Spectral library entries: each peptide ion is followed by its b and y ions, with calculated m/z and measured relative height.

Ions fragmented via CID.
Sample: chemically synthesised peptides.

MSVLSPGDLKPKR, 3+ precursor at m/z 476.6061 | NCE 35
648.885;100% = y(12)²⁺
605.369;99% = y(11)²⁺
555.835;56% = y(10)²⁺
499.293;43% = y(9)²⁺
455.777;15% = y(8)²⁺
219.080;9% = b(2)
318.148;7% = b(3)
321.227;7% = y(5)²⁺
431.232;6% = b(4)
200.637;4% = y(3)²⁺
175.119;2% = y(1)
400.267;2% = y(3)
518.264;2% = b(5)
641.446;2% = y(5)
787.365;1% = b(8)

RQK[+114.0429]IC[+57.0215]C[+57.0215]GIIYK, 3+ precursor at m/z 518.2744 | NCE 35
480.729;100% = b(6)²⁺
509.239;67% = b(7)²⁺
423.260;47% = y(3)
457.217;38% = y(7)²⁺
913.427;38% = y(7)
593.366;32% = y(5)
753.396;32% = y(6)
622.324;26% = b(9)²⁺
400.713;24% = b(5)²⁺
703.855;22% = b(10)²⁺
320.698;21% = b(4)²⁺
310.176;19% = y(2)
640.389;17% = b(4)
565.781;14% = b(8)²⁺
527.305;13% = b(3)
285.167;10% = b(2)
377.202;8% = y(6)²⁺
634.828;8% = y(9)²⁺
264.156;3% = b(3)²⁺
268.676;3% = y(4)²⁺
536.344;3% = y(4)
800.420;3% = b(5)
297.186;2% = y(5)²⁺
698.857;2% = y(10)²⁺
1026.511;2% = y(8)
960.450;1% = b(6)

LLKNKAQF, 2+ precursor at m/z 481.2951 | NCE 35
368.211;100% = y(6)²⁺
735.415;80% = y(6)
607.320;51% = y(5)
424.753;45% = y(7)²⁺
398.756;26% = b(7)²⁺
227.175;19% = b(2)
469.313;14% = b(4)
668.445;11% = b(6)
597.408;10% = b(5)
796.504;7% = b(7)
493.277;6% = y(4)
166.086;4% = y(1)
294.145;4% = y(2)
355.270;4% = b(3)
365.182;4% = y(3)
848.499;4% = y(7)
247.142;3% = y(4)²⁺